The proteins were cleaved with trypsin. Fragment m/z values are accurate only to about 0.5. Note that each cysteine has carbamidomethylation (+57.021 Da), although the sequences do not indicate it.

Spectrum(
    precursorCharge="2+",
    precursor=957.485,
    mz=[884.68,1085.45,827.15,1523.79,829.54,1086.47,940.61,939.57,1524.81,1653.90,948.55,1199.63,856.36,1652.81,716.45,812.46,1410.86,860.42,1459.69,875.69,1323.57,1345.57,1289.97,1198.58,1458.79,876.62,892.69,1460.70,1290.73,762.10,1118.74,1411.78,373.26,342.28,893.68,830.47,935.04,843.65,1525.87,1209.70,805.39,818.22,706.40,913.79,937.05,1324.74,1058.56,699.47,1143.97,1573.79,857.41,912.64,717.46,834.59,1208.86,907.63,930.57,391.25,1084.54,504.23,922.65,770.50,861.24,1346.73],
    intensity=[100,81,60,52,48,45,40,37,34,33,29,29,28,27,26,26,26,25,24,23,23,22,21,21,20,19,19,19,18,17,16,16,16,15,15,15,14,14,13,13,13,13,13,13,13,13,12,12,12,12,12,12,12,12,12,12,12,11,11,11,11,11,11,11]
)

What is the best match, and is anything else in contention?
IDLLNFITQHQSLEDQ
Reliability: near certain, 99%

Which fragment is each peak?
342.28: b(3)
391.25: y(3)
504.23: y(4)
699.47: b(6)-NH3
716.45: b(6)
717.46: b(6) 13C
812.46: b(7)-NH3
827.15: b(14)++
829.54: b(7)
830.47: b(7) 13C
843.65: y(14)++
856.36: y(7)
857.41: y(7) 13C
884.68: b(15)++
930.57: b(8)
948.55: p-H2O++
1058.56: b(9)
1085.45: y(9)
1086.47: y(9) 13C
1198.58: y(10)
1323.57: b(11)
1324.74: b(11) 13C
1345.57: y(11)
1346.73: y(11) 13C
1410.86: b(12)
1411.78: b(12) 13C
1459.69: y(12)
1460.70: y(12) 13C
1523.79: b(13)
1524.81: b(13) 13C
1652.81: b(14)
1653.90: b(14) 13C

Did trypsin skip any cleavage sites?
Zero.

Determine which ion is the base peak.
The ion observed at m/z 884.68 is b(15)++. It represents the first 15 residues (IDLLNFITQHQSLED), charge 2+.

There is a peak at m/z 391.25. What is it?
At m/z 391.25: y(3), corresponding to the last 3 residues (EDQ), charge 1+.